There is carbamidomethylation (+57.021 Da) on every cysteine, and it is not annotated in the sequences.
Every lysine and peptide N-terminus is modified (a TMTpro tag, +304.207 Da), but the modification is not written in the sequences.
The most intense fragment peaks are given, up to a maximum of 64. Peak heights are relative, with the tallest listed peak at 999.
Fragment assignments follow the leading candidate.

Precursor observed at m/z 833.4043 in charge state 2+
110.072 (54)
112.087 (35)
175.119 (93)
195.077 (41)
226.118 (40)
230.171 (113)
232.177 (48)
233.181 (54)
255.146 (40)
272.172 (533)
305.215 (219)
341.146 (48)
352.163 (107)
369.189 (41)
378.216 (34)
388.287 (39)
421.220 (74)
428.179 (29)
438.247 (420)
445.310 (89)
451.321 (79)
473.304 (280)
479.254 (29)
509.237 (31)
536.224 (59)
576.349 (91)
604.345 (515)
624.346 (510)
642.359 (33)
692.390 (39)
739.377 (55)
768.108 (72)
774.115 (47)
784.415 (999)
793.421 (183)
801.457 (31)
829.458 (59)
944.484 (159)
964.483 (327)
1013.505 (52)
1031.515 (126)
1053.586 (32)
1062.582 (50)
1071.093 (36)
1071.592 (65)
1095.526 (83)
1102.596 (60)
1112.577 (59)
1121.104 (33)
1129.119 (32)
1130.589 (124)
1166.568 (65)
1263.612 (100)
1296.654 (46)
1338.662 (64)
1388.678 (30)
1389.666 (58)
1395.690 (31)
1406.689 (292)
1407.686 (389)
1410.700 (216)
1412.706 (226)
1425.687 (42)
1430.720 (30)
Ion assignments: 175.119 y1 | 272.172 y2 | 536.224 y4 | 473.304 b2 | 604.345 b3 | 829.458 b5 | 944.484 b6 | 1031.515 b7 | 1130.589 b8 | 255.146 y2-NH3 | 438.247 y4-H3PO4 | 624.346 y6-H3PO4 | 739.377 y7-H3PO4 | 964.483 y9-H3PO4 | 1095.526 y10-H3PO4 | 1166.568 y11-H3PO4 | 1013.505 b7-H2O | 1112.577 b8-H2O | 1296.654 b10-H3PO4 | 445.310 a2 | 576.349 a3 | 801.457 a5 | 1102.596 a8 | 784.415 parent-H3PO4++ | 226.118 PQ internal | 341.146 PQD internal | 428.179 PQDS internal | 112.087 R-NH3 immonium | 305.215 tag ion
Peptide call: PAMPQDSVPS[Phospho]PR (confidence 99%)
Calculated monoisotopic mass: 1664.7918 Da
Precursor error: +1.3 ppm
Explained intensity: 65%
Cleavages seen: 8 of 11
Protein match: ATP-citrate synthase (ACLY, P53396)
Organism: Homo sapiens
Order not fixed by the main ion series: P1-A2, P4-Q5, P9-S10

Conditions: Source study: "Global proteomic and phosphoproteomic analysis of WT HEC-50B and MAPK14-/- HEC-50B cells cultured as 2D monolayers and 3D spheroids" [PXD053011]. The sample under study is from Homo sapiens. Sample conditions: strain: HEC-50B; material: cells; time: 12 days culture; extract: phosphopeptides (Fe-NTA enrichment); mixed conditions: wild type and MAPK14 knockout, 2D monolayer and 3D spheroid; fraction: 3. Enzymatic digestion was performed using trypsin. Spectra were acquired by HCD fragmentation; the instrument was Orbitrap Exploris 480.